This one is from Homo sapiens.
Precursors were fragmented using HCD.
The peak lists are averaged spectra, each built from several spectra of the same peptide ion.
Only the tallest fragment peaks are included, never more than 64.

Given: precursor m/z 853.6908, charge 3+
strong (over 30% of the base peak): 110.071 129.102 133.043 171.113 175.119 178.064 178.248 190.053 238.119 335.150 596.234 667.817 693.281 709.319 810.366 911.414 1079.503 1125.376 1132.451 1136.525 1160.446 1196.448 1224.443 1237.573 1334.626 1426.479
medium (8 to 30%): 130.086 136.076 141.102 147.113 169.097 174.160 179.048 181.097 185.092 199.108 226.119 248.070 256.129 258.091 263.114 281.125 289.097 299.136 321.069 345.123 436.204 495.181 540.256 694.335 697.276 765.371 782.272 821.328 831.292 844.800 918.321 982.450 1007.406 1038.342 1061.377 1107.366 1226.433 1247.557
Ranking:
- (+42.01)-DC(+57.02)C(+57.02)ASRSC(+57.02)SVPTGPATTIC(+57.02)SSDK [99%]
Elemental formula: C98H163N31O41S4; Share of listed intensity explained: 40%; Cleavages seen: 11 of 22; From protein: Keratin-associated protein 3-2 (KRTAP3-2, Q9BYR7); Protein positions: 2-24; Species: Homo sapiens; Order taken from the database: D1-V10, S20-D22
Ions assigned: {"1334.626": "y(13)", "133.043": "imm(C(cam))", "596.234": "y(5)", "810.366": "y(7)", "1079.503": "y(10)", "911.414": "y(8)", "1136.525": "y(11)", "667.817": "y(13)(2+)", "238.119": "int. PTG-H2O", "129.102": "y(1)-H2O", "709.319": "y(6)", "1237.573": "y(12)", "982.450": "y(9)", "256.129": "int. PTG", "540.256": "y(10)(2+)", "436.204": "y(4)", "226.119": "int. GPA", "130.086": "y(1)-NH3", "147.113": "y(1)"}